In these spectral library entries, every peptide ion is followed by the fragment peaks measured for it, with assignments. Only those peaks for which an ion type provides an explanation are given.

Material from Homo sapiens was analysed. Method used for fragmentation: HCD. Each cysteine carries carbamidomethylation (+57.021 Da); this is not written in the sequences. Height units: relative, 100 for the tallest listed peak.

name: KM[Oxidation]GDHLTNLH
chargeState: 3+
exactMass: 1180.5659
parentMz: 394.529
mz: [110.071,156.076,216.098,251.150,269.161,284.612,293.126,310.116,311.172,329.181,367.700,373.195,383.205,384.185,388.855,391.185,400.191,425.216,431.158,444.715,448.701,453.723,457.152,457.212,484.251,495.242,521.246,527.242,567.232,568.218,579.319,585.243,597.335]
intensity: [72,100,10,3,13,5,14,3,3,5,8,3,6,3,7,4,3,3,5,2,3,8,3,4,31,19,13,8,2,7,3,17,11]
assignment: ["imm(H)","y1","int TN","y2-H2O","y2","b5-NH3(2+)","b5(2+)","int GDH","int LTN-H2O","int LTN","y6(2+)","parent-CH4SO(3+)","y3","b4-CH4SO","parent-NH3(3+)","b7-H2O(2+)","b7(2+)","y7(2+)","b4-NH3","y8-H2O(2+)","b8-NH3(2+)","y8(2+)","int M[Oxidation]GDH","b8(2+)","y4","y9-CH4SO(2+)","b5-CH4SO","y9(2+)","b5-H2O","b5-NH3","y5-H2O","b5","y5"]
Chance of being right: 99%

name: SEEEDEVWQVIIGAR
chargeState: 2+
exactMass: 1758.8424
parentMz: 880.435
mz: [175.119,217.083,245.076,303.179,416.262,529.346,628.413,701.224,756.473,942.560,1041.624]
intensity: [22,14,11,72,58,85,38,16,48,100,21]
assignment: ["y1","b2","int ED","y3","y4","y5","y6","b6-H2O","y7","y8","y9"]
Chance of being right: 99%

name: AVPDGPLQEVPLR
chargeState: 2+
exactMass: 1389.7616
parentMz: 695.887
mz: [101.071,127.086,143.117,155.081,169.133,171.112,175.118,183.148,185.091,197.127,211.143,213.086,268.164,270.107,368.225,385.254,476.282,480.245,484.323,504.793,601.829,608.303,610.833,613.365,724.401,741.421,854.507,951.560,1008.580,1123.608,1220.660]
intensity: [2,2,25,5,3,9,11,9,9,3,13,20,2,11,3,34,6,5,15,10,14,4,100,19,3,17,5,10,23,13,14]
assignment: ["imm(Q)","int GP-CO","a2","int GP","int VP-CO","b2","y1","int PL-CO","int PD-CO","int VP","int PL","int PD","b3","int PDG","y3-NH3","y3","y8(2+)","int PDGPL","y4","y9(2+)","y11-H2O(2+)","int PDGPLQ","y11(2+)","y5","y6-NH3","y6","y7","y8","y9","y10","y11"]
Chance of being right: 99%

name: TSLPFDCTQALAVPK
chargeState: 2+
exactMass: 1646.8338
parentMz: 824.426
mz: [120.081,129.102,147.112,171.076,189.086,197.128,217.133,226.154,244.165,245.128,284.160,343.233,360.154,414.271,527.353,673.840,730.384,749.291,827.495,987.532,1102.552,1249.625,1346.673]
intensity: [13,13,10,7,15,5,23,13,100,15,25,14,20,10,5,79,13,5,7,10,26,12,33]
assignment: ["imm(F)","y1-H2O","y1","b2-H2O","b2","int VP","int PF-CO","y2-H2O","y2","int PF","b3-H2O","y3","int PFD","y4","y5","y12(2+)","y13(2+)","int PFDCTQ","y8","y9","y10","y11","y12"]
Chance of being right: 99%